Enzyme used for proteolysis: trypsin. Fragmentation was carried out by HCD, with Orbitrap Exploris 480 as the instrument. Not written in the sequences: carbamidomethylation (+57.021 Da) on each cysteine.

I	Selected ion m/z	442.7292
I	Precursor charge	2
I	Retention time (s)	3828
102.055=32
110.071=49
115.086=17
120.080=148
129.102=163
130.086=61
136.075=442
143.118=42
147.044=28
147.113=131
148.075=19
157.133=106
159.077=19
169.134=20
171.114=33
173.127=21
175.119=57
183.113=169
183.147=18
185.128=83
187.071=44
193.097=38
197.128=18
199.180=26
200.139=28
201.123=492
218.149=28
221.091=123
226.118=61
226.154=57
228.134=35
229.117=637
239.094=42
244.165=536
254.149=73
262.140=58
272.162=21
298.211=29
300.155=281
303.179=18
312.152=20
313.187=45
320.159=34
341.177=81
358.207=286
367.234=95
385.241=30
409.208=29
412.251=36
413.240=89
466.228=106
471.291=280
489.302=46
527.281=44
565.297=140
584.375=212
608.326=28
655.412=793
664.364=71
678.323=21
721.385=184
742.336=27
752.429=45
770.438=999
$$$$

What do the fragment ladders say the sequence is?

The neutral mass of the precursor (m/z 442.7292, 2+) is 883.444 Da.

y series, read from the C-terminus, starting from water plus a proton (19.018):
y1 147.113: +128.095 = K
y2 262.140: +115.027 = D
y3 409.208: +147.068 = F
y4 466.228: +57.020 = G
y5 565.297: +99.069 = V
y6 664.364: +99.067 = V
y7 721.385: +57.021 = G
Subtracting the last y ion from MH+: 163.07 = Y

b series, read from the N-terminus, starting from a proton (1.007):
b2 221.091: +220.084 = a gap, perhaps G + Y
b3 320.159: +99.068 = V

With a calculated mass of 883.444 Da, YGVVGFDK is the matched peptide.

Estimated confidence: 0.99
Annotated peaks: y1 147.113 | y2 262.140 | y3 409.208 | y4 466.228 | y5 565.297 | y6 664.364 | y7 721.385 | b2 221.091 | b3 320.159 | y1-H2O 129.102 | y1-NH3 130.086 | a2 193.097 | Imm-F 120.080 | Imm-Y 136.075
Likely interfering peptide: IDALLNPK, charge 2, m/z 442.27; its peaks: b2 229.117 | y2 244.165 | b3 300.155 | y3 358.207 | b4 413.240 | y4 471.291 | y5 584.375 | y6 655.412 | y7 770.438